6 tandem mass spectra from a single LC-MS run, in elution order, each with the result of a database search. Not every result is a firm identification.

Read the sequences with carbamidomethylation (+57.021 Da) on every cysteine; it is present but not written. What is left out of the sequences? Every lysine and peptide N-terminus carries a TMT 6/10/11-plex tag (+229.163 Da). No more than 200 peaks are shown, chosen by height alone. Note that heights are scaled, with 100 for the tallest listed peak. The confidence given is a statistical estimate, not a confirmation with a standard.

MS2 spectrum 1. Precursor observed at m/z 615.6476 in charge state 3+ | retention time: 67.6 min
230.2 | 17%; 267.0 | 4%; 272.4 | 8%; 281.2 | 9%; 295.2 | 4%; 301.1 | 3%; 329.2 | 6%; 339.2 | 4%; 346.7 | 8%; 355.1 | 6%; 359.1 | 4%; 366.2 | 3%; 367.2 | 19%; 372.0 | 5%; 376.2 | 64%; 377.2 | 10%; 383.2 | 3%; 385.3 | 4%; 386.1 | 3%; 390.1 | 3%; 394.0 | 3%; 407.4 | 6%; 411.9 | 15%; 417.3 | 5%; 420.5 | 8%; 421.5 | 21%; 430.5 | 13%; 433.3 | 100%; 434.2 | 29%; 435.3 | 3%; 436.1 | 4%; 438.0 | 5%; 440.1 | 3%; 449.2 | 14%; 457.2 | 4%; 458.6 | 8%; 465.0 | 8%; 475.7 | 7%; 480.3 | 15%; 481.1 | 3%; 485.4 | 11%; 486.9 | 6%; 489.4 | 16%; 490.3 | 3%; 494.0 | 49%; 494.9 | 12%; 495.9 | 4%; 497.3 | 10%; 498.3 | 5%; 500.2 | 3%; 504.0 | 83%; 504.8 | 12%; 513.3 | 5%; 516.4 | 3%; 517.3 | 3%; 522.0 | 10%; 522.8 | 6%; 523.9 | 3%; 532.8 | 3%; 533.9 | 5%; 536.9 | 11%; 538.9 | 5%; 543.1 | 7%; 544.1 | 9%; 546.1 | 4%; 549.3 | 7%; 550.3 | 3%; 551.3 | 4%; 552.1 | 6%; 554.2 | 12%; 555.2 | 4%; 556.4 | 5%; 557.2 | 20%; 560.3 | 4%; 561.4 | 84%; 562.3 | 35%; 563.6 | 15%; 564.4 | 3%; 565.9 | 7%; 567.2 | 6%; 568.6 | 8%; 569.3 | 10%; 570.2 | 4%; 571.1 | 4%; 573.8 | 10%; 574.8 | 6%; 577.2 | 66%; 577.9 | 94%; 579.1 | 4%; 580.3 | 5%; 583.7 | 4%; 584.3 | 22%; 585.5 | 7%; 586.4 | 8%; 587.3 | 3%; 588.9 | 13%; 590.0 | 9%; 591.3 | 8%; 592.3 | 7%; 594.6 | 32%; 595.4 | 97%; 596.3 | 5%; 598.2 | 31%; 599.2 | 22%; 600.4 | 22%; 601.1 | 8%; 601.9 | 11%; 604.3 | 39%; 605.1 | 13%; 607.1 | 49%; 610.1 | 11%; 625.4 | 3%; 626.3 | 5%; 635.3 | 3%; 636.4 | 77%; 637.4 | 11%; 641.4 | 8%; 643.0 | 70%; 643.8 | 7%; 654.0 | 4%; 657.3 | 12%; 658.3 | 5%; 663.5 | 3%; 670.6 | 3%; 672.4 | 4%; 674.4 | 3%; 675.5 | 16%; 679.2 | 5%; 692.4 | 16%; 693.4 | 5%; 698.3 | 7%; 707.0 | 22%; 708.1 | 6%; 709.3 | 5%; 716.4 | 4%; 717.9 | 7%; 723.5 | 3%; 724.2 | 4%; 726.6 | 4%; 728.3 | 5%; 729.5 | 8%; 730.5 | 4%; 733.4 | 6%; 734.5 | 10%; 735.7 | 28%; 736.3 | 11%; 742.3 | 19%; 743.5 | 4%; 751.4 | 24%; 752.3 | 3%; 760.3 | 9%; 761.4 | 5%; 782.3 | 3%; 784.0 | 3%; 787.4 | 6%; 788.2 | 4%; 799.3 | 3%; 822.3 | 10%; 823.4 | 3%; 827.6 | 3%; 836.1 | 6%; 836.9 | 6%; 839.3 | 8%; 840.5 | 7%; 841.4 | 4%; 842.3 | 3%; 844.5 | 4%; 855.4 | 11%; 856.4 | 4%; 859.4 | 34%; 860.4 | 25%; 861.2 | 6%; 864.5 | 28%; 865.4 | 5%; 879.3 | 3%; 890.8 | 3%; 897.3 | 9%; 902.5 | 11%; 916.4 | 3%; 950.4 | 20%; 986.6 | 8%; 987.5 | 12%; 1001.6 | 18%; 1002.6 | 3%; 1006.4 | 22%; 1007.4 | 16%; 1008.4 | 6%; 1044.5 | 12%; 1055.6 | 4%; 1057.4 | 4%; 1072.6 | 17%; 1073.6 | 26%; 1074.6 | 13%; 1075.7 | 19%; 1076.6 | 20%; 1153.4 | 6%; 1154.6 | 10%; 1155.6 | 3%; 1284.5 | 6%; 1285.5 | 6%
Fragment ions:
  376.2 y(1) +K
  433.3 y(2) +G
  561.4 y(3) +Q
  281.2 y(3)++
  692.4 y(4) +M
  346.7 y(4)++
  839.3 y(5) +F
  986.6 y(6) +M[Oxidation]
  494.0 y(6)++
  760.3 b(5)
  859.4 b(6) +V
  430.5 b(6)++
  1006.4 b(7) +M[Oxidation]
  504.0 b(7)++
  1153.4 b(8) +F
  577.2 b(8)++
  1284.5 b(9) +M
  643.0 b(9)++
  707.0 b(10)++ +Q
  742.3 b(5)-H2O
  377.2 y(1) isotope
  434.2 y(2) isotope
  562.3 y(3) isotope
  693.4 y(4) isotope
  743.5 b(5)-H2O isotope
  761.4 b(5) isotope
  1007.4 b(7) isotope
  1285.5 b(9) isotope
Suggested sequence: EADNTVM[Oxidation]FMQGK
Match probability: 99%
Other possibilities: nothing close

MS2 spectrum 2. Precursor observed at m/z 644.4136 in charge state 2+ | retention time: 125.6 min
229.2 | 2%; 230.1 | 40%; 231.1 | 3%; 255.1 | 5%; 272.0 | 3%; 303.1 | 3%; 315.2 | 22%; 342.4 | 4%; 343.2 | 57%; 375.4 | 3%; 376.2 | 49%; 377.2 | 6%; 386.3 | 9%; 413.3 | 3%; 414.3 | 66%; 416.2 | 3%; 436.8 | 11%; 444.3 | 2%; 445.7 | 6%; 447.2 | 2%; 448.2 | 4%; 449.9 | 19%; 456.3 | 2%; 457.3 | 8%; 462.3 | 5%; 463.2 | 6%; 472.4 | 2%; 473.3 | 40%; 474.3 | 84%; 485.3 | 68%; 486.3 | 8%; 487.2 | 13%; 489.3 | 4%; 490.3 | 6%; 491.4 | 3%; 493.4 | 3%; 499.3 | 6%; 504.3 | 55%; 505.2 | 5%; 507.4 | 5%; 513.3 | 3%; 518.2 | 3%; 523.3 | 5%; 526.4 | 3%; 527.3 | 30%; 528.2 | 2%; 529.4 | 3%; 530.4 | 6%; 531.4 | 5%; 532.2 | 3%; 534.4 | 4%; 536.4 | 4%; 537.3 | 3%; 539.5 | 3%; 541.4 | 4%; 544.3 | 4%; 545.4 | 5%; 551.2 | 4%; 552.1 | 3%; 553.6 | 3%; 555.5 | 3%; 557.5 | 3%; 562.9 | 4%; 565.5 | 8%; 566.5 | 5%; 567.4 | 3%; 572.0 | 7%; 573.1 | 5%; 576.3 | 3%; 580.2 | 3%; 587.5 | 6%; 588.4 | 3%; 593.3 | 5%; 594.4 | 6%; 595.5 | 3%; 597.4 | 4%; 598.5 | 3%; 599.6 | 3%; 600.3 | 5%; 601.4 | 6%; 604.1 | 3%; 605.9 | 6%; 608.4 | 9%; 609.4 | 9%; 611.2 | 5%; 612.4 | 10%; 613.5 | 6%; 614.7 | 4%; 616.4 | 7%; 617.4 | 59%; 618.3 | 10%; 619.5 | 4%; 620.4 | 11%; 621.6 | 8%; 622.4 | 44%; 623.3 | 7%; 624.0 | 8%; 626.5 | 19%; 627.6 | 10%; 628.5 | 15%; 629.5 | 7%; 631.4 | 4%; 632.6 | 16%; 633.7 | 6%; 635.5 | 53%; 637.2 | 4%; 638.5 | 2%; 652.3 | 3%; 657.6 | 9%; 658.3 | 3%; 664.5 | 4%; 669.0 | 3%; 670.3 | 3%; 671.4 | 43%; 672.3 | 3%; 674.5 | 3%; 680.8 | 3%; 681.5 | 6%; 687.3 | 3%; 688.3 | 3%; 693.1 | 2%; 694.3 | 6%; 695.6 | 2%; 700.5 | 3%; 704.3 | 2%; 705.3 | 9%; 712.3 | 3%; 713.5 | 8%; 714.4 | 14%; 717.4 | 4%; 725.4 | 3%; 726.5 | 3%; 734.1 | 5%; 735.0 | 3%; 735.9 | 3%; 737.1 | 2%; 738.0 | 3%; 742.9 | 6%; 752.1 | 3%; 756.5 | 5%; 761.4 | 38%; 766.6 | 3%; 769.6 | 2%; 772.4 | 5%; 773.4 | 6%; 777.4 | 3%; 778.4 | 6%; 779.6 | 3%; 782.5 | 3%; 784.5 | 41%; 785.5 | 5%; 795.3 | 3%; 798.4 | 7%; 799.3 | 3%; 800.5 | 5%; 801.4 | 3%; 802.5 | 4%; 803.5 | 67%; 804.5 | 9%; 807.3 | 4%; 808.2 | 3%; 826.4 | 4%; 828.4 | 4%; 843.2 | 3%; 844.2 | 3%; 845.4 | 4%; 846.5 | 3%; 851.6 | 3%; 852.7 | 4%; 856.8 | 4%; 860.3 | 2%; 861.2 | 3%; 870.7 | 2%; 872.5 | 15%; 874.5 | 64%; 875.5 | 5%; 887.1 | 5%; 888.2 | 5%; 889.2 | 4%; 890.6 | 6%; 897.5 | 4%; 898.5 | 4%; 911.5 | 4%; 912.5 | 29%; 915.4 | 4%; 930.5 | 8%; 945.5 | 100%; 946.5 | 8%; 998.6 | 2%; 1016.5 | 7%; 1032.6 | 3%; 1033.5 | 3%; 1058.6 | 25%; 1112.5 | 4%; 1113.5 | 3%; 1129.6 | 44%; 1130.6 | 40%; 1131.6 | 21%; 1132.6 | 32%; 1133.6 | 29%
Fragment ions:
  376.2 y(1) +K
  504.3 y(2) +Q
  617.4 y(3) +I
  803.5 y(4) +W
  874.5 y(5) +A
  945.5 y(6) +A
  473.3 y(6)++
  343.2 b(1) +L
  414.3 b(2) +A
  485.3 b(3) +A
  671.4 b(4) +W
  784.5 b(5) +I
  912.5 b(6) +Q
  487.2 y(2)-NH3
  315.2 a(1)
  386.3 a(2)
  457.3 a(3)
  635.5 prec-H2O++
  377.2 y(1) isotope
  505.2 y(2) isotope
  618.3 y(3) isotope
  672.3 b(4) isotope
  785.5 b(5) isotope
  804.5 y(4) isotope
  875.5 y(5) isotope
  946.5 y(6) isotope
Suggested sequence: LAAWIQK
Match probability: 99%
Other possibilities: nothing close

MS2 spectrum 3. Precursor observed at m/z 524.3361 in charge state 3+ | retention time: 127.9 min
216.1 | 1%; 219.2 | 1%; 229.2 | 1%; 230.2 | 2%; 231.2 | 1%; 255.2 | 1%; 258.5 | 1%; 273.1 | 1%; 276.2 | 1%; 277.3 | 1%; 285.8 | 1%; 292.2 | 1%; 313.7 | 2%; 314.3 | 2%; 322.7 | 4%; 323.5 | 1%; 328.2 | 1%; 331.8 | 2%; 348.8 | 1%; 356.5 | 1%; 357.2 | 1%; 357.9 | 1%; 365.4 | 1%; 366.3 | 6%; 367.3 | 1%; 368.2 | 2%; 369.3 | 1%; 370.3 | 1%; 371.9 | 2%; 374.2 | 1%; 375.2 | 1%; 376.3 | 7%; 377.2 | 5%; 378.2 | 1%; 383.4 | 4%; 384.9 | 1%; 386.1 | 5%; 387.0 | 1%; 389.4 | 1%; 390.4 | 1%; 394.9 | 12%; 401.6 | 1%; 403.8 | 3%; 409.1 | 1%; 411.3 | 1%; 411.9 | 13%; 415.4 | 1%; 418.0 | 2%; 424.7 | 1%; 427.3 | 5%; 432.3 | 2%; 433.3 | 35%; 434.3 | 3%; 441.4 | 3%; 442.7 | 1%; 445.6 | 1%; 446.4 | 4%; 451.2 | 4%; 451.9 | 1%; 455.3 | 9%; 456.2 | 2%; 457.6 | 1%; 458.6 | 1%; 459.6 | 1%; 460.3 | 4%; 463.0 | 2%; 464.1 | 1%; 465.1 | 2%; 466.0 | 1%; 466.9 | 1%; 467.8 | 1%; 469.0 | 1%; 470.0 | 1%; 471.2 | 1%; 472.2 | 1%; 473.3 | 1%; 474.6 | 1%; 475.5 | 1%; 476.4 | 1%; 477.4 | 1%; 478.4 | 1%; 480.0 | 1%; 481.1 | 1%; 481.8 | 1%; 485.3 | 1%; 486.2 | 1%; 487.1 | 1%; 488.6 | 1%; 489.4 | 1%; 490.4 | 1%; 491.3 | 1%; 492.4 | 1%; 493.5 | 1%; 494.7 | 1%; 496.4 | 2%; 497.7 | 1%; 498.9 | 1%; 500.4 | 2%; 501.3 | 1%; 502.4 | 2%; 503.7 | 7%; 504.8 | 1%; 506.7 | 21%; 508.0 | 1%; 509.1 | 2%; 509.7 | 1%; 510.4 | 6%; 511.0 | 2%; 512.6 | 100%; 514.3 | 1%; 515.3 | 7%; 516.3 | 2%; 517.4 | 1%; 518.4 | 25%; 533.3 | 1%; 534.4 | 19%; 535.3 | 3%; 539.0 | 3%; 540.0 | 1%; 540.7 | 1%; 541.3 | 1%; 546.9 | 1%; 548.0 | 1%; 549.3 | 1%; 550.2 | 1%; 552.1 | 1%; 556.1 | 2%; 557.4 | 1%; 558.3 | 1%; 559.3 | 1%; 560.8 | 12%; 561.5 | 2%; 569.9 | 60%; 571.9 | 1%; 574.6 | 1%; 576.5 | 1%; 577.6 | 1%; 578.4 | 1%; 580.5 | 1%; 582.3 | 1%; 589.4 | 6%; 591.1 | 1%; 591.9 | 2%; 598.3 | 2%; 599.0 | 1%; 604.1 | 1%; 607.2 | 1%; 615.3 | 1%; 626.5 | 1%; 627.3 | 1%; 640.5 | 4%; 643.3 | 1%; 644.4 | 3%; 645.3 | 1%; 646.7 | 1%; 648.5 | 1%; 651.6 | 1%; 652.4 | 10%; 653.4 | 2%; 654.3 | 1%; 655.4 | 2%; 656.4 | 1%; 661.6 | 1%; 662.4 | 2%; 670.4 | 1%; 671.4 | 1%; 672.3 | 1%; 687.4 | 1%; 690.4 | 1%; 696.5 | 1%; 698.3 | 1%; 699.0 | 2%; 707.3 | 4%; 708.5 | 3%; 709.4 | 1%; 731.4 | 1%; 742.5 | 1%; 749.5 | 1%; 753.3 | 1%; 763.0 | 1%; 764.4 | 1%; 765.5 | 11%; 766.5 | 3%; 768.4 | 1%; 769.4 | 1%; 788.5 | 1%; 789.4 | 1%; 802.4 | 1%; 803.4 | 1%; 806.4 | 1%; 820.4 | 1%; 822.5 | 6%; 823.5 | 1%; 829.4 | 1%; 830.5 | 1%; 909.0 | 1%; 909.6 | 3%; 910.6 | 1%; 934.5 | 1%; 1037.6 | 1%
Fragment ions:
  376.3 y(1) +K
  433.3 y(2) +G
  534.4 y(3) +T
  403.8 y(6)++ +GSQ
  460.3 y(7)++ +L
  652.4 b(4)
  765.5 b(5) +L
  383.4 b(5)++
  822.5 b(6) +G
  411.9 b(6)++
  909.6 b(7) +S
  455.3 b(7)++
  569.9 b(9)++ +QT
  644.4 y(4)-H2O
  394.9 y(6)-H2O++
  446.4 b(7)-H2O++
  560.8 b(9)-H2O++
  589.4 b(10)-H2O++
  518.4 prec-H2O+++
  434.3 y(2) isotope
  645.3 y(4)-H2O isotope
  653.4 b(4) isotope
  766.5 b(5) isotope
  823.5 b(6) isotope
  910.6 b(7) isotope
Suggested sequence: ILPVLGSQTGK
Match probability: 99%
Other possibilities: nothing close

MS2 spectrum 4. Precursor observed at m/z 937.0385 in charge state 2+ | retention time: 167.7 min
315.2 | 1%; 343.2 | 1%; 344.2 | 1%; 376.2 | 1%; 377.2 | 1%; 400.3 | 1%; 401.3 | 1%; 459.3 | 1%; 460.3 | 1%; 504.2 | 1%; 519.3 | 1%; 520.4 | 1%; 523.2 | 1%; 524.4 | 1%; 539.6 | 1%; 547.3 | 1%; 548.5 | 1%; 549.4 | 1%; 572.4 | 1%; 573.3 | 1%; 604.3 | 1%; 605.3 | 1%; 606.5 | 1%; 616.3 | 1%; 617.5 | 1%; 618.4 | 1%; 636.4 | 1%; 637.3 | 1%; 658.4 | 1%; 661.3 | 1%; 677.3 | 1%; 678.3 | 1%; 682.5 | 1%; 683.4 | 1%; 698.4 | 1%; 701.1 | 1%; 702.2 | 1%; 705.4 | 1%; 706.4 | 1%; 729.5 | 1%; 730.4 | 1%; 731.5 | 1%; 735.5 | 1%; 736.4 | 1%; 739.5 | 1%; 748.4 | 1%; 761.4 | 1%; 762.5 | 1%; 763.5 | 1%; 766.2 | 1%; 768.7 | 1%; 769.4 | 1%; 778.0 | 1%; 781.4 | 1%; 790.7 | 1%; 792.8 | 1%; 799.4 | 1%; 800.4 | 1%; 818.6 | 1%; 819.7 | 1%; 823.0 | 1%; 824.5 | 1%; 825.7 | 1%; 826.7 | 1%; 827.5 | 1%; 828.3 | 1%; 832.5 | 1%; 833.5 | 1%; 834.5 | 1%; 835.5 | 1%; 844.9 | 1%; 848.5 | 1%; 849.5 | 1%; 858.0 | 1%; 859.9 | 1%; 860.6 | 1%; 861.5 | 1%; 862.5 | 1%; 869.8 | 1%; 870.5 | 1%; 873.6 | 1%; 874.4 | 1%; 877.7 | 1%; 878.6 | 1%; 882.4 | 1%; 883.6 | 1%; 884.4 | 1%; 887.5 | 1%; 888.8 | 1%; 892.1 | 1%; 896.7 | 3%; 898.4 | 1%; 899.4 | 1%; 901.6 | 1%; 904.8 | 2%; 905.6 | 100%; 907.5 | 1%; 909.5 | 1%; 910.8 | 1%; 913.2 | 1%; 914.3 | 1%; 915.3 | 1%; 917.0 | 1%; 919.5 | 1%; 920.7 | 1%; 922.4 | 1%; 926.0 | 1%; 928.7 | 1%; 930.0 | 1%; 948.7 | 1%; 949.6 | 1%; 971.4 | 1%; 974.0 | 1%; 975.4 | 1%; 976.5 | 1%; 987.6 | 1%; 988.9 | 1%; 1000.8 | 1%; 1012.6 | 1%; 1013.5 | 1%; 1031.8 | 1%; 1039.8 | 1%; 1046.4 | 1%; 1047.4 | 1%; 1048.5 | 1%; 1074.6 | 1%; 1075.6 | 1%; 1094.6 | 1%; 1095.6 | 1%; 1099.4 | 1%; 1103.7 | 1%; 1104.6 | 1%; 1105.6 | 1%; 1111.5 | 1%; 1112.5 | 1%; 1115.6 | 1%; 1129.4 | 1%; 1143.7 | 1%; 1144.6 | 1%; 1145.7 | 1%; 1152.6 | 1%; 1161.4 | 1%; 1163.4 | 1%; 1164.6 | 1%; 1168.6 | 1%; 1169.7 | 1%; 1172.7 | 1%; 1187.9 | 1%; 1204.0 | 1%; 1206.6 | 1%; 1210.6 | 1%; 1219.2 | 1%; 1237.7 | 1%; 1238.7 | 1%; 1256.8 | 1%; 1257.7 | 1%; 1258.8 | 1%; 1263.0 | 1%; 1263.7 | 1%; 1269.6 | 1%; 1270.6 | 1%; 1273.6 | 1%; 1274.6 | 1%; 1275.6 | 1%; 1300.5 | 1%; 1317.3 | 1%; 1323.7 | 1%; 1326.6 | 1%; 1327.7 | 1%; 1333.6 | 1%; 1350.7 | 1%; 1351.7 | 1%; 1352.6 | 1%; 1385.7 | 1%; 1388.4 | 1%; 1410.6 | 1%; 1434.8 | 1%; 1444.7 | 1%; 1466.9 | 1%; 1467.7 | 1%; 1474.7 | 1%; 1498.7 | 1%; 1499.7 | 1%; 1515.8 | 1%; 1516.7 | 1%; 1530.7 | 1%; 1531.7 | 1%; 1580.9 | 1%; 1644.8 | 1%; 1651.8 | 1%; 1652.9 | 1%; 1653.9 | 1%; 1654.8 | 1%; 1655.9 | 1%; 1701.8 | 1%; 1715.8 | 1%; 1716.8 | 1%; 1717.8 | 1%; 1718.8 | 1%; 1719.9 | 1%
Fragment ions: no ion series assigned
Suggested sequence: LGFGTGVNVYLM[Oxidation]K
Match probability: 60%
Other possibilities: nothing close

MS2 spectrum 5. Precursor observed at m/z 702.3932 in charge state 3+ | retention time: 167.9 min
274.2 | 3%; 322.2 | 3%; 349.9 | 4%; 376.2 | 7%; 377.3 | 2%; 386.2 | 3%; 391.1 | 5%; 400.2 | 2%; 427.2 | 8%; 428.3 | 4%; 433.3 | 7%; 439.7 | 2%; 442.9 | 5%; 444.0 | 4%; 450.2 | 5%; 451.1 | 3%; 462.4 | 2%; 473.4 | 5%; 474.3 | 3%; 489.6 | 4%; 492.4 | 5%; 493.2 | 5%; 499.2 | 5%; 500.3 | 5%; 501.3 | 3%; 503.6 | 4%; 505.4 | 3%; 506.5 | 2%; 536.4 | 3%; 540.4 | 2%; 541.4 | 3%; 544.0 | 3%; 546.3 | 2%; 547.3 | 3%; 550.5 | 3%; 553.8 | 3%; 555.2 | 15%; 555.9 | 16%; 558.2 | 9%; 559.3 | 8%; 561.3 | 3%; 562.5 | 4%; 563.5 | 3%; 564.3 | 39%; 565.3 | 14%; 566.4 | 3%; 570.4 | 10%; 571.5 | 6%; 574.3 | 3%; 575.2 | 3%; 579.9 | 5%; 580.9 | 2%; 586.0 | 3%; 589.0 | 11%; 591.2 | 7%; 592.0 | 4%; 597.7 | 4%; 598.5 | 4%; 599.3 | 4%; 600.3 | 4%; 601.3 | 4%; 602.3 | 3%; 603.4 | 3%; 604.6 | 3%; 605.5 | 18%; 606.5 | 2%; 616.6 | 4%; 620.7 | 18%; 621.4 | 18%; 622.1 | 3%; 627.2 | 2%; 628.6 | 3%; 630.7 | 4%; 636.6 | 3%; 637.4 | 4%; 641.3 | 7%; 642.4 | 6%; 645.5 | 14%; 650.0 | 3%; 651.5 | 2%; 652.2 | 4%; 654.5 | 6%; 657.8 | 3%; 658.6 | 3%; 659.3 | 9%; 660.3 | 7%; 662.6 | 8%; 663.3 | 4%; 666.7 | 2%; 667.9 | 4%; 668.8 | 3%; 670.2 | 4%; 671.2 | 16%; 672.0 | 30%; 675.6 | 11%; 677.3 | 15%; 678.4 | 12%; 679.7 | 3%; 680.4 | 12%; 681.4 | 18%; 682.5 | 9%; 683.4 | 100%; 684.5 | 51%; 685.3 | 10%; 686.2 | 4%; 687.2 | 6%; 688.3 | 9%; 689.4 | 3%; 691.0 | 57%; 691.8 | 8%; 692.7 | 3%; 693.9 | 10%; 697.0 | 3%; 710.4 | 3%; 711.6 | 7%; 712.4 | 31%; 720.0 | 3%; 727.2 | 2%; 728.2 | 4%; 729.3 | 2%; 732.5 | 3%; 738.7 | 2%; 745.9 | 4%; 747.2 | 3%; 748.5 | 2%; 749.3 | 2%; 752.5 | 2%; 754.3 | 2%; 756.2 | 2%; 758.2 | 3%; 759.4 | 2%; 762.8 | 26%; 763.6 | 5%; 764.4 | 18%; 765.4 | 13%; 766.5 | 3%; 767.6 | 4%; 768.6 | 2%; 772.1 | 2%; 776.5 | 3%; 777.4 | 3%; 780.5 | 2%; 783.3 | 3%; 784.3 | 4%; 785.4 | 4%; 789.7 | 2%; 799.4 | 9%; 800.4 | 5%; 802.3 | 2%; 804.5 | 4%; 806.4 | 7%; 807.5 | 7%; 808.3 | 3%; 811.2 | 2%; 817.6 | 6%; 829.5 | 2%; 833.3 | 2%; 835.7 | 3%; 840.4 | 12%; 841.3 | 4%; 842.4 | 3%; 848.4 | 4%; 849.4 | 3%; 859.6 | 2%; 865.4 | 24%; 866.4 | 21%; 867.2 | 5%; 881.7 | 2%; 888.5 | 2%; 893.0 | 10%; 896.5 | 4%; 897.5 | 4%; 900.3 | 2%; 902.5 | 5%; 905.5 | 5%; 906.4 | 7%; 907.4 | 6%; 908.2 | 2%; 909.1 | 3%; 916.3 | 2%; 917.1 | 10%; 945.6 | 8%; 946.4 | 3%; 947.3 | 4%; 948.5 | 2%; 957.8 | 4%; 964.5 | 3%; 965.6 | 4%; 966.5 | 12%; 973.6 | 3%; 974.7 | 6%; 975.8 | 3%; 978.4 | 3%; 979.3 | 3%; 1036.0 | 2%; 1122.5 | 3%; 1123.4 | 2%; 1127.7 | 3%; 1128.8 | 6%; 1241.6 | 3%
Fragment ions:
  450.2 y(3) +QM[Oxidation]R
  564.3 y(4) +N
  677.3 y(5) +I
  764.4 y(6) +S
  865.4 y(7) +T
  570.4 b(3) +NLI
  683.4 b(4) +I
  1127.7 b(8)
  893.0 b(14)++
  966.5 b(15)++ +M[Oxidation]
  659.3 y(5)-H2O
  662.6 b(10)-H2O++
  565.3 y(4) isotope
  684.5 b(4) isotope
Suggested sequence: NLIIPPSYLTSINQM[Oxidation]R
Match probability: 99%
Other possibilities: nothing close

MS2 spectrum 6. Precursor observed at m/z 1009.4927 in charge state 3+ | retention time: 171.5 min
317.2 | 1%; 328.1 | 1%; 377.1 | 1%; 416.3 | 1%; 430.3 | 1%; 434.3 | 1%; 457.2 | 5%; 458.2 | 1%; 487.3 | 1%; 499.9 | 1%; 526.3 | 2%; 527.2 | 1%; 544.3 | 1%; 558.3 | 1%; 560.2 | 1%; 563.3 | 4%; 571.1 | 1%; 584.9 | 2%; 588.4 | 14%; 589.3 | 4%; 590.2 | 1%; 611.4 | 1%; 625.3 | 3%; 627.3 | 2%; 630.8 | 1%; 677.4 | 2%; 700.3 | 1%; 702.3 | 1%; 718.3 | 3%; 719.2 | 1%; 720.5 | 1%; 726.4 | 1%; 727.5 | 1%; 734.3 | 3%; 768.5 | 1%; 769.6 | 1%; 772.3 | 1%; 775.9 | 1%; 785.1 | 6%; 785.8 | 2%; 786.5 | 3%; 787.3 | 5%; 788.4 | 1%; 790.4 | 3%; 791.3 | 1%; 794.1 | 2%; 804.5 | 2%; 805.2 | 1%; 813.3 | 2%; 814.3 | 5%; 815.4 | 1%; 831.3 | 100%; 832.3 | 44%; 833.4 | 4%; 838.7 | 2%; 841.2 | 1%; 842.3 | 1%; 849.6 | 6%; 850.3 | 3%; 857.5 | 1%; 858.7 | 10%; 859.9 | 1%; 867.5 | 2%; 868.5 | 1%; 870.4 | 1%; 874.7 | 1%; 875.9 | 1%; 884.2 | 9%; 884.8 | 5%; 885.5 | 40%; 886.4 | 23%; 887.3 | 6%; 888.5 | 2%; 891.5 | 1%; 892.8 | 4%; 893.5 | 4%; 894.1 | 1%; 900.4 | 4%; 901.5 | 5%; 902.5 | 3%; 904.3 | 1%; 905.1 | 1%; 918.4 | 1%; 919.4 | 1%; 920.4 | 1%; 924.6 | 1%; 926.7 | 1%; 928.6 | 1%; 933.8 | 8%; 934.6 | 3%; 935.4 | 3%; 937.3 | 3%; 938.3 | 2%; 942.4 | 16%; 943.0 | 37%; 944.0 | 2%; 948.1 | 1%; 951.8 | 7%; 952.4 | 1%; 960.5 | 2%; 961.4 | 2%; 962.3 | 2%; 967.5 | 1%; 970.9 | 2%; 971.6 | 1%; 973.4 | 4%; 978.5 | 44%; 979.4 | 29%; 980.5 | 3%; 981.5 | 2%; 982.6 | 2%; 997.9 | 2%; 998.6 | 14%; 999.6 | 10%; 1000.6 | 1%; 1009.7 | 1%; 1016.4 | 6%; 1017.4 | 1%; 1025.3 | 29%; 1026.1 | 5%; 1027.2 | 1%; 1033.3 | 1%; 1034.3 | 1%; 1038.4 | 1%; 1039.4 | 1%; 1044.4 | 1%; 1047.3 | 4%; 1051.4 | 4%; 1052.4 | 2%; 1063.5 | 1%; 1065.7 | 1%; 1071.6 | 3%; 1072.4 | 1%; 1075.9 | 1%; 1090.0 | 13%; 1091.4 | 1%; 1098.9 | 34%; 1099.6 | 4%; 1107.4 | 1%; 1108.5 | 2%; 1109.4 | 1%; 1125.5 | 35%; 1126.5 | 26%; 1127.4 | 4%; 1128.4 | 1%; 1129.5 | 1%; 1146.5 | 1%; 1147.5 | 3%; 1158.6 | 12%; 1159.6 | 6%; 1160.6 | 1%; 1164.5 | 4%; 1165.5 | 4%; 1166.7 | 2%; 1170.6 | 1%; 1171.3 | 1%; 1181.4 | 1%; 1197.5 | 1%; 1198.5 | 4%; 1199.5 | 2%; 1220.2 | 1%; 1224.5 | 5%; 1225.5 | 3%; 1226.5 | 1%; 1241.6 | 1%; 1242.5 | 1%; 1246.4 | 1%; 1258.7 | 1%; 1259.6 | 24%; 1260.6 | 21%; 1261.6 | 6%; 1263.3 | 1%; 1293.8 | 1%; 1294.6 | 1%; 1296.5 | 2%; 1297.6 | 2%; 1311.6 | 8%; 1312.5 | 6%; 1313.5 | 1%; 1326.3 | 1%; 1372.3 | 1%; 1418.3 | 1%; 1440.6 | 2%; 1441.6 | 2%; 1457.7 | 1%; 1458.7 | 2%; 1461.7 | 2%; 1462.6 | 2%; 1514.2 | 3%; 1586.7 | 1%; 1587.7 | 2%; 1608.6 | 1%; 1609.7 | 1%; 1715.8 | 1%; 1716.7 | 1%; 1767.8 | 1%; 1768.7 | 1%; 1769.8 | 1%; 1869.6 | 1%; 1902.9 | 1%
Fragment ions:
  734.3 y(7)
  831.3 y(8) +P
  978.5 y(9) +F
  1125.5 y(10) +F
  1224.5 y(11) +V
  1311.6 y(12) +S
  884.2 y(16)++
  1071.6 y(19)++ +ICT
  588.4 b(4)
  786.5 b(6) +PT
  885.5 b(7) +V
  998.6 b(8) +I
  1158.6 b(9) +C
  1259.6 b(10) +T
  858.7 b(14)++
  1025.3 b(17)++ +SVF
  1098.9 b(18)++ +F
  813.3 y(8)-H2O
  814.3 y(8)-NH3
  961.4 y(9)-NH3
  867.5 b(7)-H2O
  849.6 b(14)-H2O++
  942.4 b(16)-H2O++
  1090.0 b(18)-H2O++ or b(18)-NH3++
  589.3 b(4) isotope
  815.4 y(8)-NH3 isotope
  832.3 y(8) isotope
  868.5 b(7)-H2O isotope
  886.4 b(7) isotope
  962.3 y(9)-NH3 isotope
  979.4 y(9) isotope
  999.6 b(8) isotope
  1126.5 y(10) isotope
  1159.6 b(9) isotope
  1225.5 y(11) isotope
  1260.6 b(10) isotope
  1312.5 y(12) isotope
Suggested sequence: SLGTPTVICTPTEESVFFPGNGESDR
Match probability: 99%
Other possibilities: nothing close

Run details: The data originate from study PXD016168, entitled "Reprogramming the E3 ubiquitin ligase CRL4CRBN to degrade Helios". In terms of species, the sample is from Homo sapiens. Sample details: run type: fraction series; strain: Jurkat; material: cells; health: T-cell acute lymphoblastic leukemia cell line; time: 4 hours; tmt channels: vehicle (DMSO) x3, ALV1 1 µM, ALV2 1 µM; fraction: 6. Proteins were cut into peptides with trypsin. MS2 spectra: CID, acquired on Orbitrap Fusion Lumos. The fragment scans are low resolution (about ±0.5 m/z).